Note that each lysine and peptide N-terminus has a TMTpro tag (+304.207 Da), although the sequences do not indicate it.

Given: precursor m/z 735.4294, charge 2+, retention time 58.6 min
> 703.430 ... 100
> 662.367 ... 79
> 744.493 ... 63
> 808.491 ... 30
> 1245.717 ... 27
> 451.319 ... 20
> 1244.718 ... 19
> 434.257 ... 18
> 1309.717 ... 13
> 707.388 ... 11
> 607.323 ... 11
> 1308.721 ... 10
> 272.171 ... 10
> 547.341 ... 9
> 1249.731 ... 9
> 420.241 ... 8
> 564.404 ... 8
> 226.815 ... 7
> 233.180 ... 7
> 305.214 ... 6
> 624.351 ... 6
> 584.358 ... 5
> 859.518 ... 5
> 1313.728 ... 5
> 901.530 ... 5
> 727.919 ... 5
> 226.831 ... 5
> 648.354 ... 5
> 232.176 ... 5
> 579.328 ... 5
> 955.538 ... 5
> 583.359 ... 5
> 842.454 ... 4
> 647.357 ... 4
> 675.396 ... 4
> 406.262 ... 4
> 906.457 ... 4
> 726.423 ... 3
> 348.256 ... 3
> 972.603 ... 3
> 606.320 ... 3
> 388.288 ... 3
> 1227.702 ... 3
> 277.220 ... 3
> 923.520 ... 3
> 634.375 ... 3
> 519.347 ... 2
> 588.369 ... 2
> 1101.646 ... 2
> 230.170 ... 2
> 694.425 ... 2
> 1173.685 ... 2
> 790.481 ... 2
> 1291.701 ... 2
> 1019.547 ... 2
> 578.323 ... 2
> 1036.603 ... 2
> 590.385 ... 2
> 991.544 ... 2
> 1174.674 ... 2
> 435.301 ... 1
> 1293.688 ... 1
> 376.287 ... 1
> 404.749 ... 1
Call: ELDPM[Oxidation]IK
Confidence in the match: 45%
Not ruled out: ELDPM[Oxidation]LK [45%]
Fragment annotation, taking the likeliest candidate: y1 = 451.319 | y2 = 564.404 | y4 = 808.491 | y4²⁺ = 404.749 | y5 = 923.520 | y6 = 1036.603 | b1 = 434.257 | b2 = 547.341 | b3 = 662.367 | b5 = 906.457 | b6 = 1019.547 | y4-CH4SO = 744.493 | y4-H2O = 790.481 | y5-CH4SO = 859.518 | y6-CH4SO = 972.603 | b5-CH4SO = 842.454 | b6-CH4SO = 955.538 | a1 = 406.262 | a2 = 519.347 | a3 = 634.375 | a6 = 991.544 | prec-CH4SO²⁺ = 703.430 | prec-H2O²⁺ = 726.423 | intact tag = 305.214

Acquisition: Digestion of the proteins employed trypsin. Instrument | Orbitrap Fusion Lumos.